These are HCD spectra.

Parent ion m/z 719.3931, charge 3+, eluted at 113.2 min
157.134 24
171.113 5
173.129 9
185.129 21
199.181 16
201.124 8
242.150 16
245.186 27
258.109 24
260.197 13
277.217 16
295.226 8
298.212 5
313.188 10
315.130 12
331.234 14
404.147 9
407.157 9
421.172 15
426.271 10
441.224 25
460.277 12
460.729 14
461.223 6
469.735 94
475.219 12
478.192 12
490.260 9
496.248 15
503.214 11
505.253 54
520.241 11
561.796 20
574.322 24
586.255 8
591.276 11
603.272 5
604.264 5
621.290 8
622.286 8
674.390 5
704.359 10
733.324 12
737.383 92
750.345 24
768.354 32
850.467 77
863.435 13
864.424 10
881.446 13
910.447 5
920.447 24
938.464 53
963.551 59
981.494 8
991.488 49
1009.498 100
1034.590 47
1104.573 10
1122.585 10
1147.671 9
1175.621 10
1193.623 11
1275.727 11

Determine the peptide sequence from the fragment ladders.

In neutral form, the 3+ precursor at m/z 719.3931 has a mass of 2155.157 Da.

From the C-terminus, the y series, with water plus one proton (19.018) as its origin:
y2 260.197: +241.179 = a gap that may be K + L/I (this step gives no order)
y3 331.234: +71.037 = A
y4 460.277: +129.043 = E
y5 574.322: +114.045 = N
y6 737.383: +163.061 = Y
y7 850.467: +113.084 = L/I
y8 963.551: +113.084 = L/I
y9 1034.590: +71.039 = A
y10 1147.671: +113.081 = L/I
y ion 1275.727: +128.056 = a gap that may be Q, or A + G (this step gives no order)
Going from the last y ion to the whole peptide (MH+): 880.44 = a gap, left open

Beginning at a proton (1.007), read the b ions from the N-terminus:
b2 258.109: +257.102 = a gap that may be A + W, or C(+57.02) + P, or E + Q (this step gives no order)
b3 421.172: +163.063 = Y
b4 520.241: +99.069 = V
b5 621.290: +101.049 = T
b6 768.354: +147.064 = F
b7 881.446: +113.092 = L/I
b8 938.464: +57.018 = G
b9 1009.498: +71.034 = A
b10 1122.585: +113.087 = L/I
b11 1193.623: +71.038 = A

These singly charged ions give only part of the sequence: [257.102]YVTFLGALALLYNEA[241.179]. I and L are not distinguished.

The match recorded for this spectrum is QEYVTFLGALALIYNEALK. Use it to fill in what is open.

QE accounts for the 257.102 gap (calc. 257.101).
LK accounts for the 241.179 gap (calc. 241.179).
Total: 2155.157 Da calculated, 2155.157 Da from the precursor.

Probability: 99%
Peak labels:
m/z 260.197: y2
m/z 331.234: y3
m/z 460.277: y4
m/z 574.322: y5
m/z 737.383: y6
m/z 850.467: y7
m/z 963.551: y8
m/z 1034.590: y9
m/z 1147.671: y10
m/z 1275.727: y12
m/z 258.109: b2
m/z 421.172: b3
m/z 520.241: b4
m/z 621.290: b5
m/z 768.354: b6
m/z 881.446: b7
m/z 938.464: b8
m/z 1009.498: b9
m/z 1122.585: b10
m/z 1193.623: b11
m/z 404.147: b3-NH3
m/z 503.214: b4-NH3
m/z 603.272: b5-H2O
m/z 604.264: b5-NH3
m/z 750.345: b6-H2O
m/z 863.435: b7-H2O
m/z 920.447: b8-H2O
m/z 991.488: b9-H2O
m/z 1104.573: b10-H2O
m/z 1175.621: b11-H2O
m/z 157.134: internal AL-CO
m/z 171.113: internal LG
m/z 173.129: internal VT-CO
m/z 185.129: internal AL
m/z 201.124: internal VT
m/z 242.150: internal LGA
m/z 298.212: internal LAL
m/z 313.188: internal GALA
m/z 315.130: internal NEA
m/z 407.157: internal YNE
m/z 478.192: internal YNEA